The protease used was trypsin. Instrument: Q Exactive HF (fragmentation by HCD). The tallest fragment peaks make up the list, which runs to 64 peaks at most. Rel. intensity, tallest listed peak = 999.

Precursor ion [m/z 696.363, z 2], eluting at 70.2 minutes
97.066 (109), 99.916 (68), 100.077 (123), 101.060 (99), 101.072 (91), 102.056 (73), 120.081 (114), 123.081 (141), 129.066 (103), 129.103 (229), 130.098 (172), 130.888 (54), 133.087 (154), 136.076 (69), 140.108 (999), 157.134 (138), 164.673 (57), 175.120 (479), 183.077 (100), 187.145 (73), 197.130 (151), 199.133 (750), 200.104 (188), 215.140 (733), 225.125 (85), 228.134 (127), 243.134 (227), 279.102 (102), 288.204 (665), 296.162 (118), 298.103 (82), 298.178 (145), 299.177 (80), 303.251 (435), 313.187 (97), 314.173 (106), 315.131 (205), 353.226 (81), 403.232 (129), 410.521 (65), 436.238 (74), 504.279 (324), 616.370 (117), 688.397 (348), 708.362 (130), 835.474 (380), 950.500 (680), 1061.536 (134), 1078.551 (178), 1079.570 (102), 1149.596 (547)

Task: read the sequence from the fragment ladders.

Precursor m/z 696.363 at 2+ works out to 1390.711 Da neutral mass.

y series read C-terminus first; origin at water plus a proton (19.018):
y1 175.120: +156.102 = R
y2 288.204: +113.084 = L/I
y3 403.232: +115.028 = D
y4 504.279: +101.047 = T
y? 688.397: +184.118 = perhaps A + L/I (order unknown)
y? 835.474: +147.077 = F
y? 950.500: +115.026 = D
y? 1078.551: +128.051 = Q
y? 1149.596: +71.045 = A
Intact peptide (MH+) less the final y ion: 242.12 = perhaps E + L/I, or K + N (order unknown)

Beginning at a proton (1.007), read the b ions from the N-terminus:
b2 243.134: +242.127 = perhaps E + L/I, or K + N (order unknown)
b3 314.173: +71.039 = A

Reading, N- to C-terminus: [242.127]AQDF[184.118]TDLR (unresolved stretches are given as masses). Any L could be I.

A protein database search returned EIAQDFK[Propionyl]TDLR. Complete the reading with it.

242.127: EI, 242.127 by calculation
184.118: K[Propionyl], 184.121 by calculation
Its calculated mass is 1390.709 Da, and the precursor gives 1390.711.

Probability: 90%
Interpreted peaks:
101.072,Imm-Q
102.056,a1
120.081,Imm-F
175.120,y1
200.104,internal AQ
215.140,a2
225.125,b2-H2O
243.134,b2
288.204,y2
296.162,b3-H2O
313.187,internal IAQ
314.173,b3
315.131,internal AQD
403.232,y3
504.279,y4
688.397,y5
835.474,y6
950.500,y7
1061.536,y8-NH3
1078.551,y8
1149.596,y9